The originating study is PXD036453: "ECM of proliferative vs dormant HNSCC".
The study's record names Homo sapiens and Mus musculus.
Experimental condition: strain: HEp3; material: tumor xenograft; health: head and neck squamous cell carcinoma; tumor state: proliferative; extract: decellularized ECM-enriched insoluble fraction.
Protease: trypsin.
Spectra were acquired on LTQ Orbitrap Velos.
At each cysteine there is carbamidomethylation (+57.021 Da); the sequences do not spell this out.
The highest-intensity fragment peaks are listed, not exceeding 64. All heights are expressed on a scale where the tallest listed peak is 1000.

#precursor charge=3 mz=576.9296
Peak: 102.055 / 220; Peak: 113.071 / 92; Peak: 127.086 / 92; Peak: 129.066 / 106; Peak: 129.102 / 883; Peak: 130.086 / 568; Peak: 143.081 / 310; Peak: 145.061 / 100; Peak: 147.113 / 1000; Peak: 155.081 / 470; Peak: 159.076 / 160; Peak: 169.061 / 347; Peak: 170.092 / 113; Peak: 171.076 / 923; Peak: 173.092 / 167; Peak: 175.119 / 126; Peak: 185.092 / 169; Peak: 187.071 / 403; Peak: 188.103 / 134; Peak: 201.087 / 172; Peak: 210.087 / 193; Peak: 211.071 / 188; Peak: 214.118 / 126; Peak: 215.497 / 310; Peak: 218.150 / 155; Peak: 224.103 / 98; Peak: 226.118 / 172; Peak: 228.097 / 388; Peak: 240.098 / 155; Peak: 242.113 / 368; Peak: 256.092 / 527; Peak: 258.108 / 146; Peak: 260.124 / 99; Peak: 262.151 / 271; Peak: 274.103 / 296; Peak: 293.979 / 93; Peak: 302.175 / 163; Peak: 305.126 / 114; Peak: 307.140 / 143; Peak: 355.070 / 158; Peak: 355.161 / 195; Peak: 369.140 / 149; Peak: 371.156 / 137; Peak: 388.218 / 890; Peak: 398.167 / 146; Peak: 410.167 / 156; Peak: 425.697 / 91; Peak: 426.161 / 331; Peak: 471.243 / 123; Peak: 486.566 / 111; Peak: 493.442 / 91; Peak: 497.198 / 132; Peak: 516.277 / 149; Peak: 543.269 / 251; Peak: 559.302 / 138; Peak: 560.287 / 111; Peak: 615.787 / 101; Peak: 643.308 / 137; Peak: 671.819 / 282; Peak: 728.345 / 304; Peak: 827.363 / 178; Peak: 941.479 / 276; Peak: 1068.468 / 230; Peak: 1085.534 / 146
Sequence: EGSP[Oxidation]GAEGSPGRDGAP[Oxidation]GAK
Match confidence: more likely than not, 75%
Next best: none of these, less likely, 25%
Neutral mass: 1727.767 Da
What each peak is: a1 at 102.06; internal PG-CO at 127.09; internal GA at 129.07; y1-H2O at 129.10; y1-NH3 at 130.09; internal P[Oxidation]G-CO at 143.08; internal GS at 145.06; y1 at 147.11; internal PG at 155.08; a2 at 159.08; b2-H2O at 169.06; internal P[Oxidation]G at 171.08; internal SP[Oxidation]-CO at 173.09; internal SP at 185.09; b2 at 187.07; internal SP[Oxidation] at 201.09; y2 at 218.15; internal GSP[Oxidation]-H2O at 240.10; internal P[Oxidation]GA at 242.11; b3-H2O at 256.09; internal GSP[Oxidation] at 258.11; b3 at 274.10; b4-H2O at 369.14; internal P[Oxidation]GAE at 371.16; y4 at 388.22; b5-H2O at 426.16; y10++ at 471.24; b6-H2O at 497.20; y6 at 516.28; y12++ at 543.27; y14++ at 643.31; y15++ at 671.82; y16++ at 728.35; y10 at 941.48; y12 at 1085.53